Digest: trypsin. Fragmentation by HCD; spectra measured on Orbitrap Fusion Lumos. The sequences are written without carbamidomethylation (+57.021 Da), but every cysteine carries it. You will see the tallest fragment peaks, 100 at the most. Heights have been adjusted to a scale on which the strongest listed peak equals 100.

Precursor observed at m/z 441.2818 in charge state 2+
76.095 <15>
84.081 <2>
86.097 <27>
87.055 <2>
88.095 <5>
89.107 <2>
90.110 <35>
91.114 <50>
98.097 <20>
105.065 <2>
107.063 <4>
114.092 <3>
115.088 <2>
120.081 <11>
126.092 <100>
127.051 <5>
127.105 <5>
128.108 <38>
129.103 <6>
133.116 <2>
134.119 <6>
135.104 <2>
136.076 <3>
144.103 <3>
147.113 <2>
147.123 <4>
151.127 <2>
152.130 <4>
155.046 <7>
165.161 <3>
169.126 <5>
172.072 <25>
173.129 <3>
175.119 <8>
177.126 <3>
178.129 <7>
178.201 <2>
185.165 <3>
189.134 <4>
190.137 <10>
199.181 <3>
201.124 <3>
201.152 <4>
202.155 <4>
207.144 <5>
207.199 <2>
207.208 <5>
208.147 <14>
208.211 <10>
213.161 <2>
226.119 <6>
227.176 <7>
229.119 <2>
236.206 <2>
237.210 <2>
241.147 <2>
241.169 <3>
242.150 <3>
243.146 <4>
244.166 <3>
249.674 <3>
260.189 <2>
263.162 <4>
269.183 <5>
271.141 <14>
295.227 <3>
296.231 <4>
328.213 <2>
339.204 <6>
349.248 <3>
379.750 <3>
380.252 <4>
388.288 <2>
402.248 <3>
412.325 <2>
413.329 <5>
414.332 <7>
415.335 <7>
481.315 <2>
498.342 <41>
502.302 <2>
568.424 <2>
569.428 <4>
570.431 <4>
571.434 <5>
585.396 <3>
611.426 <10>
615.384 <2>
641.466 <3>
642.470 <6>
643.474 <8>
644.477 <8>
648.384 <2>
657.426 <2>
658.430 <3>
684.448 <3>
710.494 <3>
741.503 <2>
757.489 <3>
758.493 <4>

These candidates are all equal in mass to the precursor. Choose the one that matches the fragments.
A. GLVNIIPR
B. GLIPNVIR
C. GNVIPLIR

Best fit: C

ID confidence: 95%
Fragment matches:
mz,ion
175.119,y1+
498.342,y4+
249.674,y4++
611.426,y5+
710.494,y6+
172.072,b2+
271.141,b3+
481.315,y4-NH3+
155.046,b2-NH3+
243.146,a3+
86.097,imm. L/I
87.055,imm. N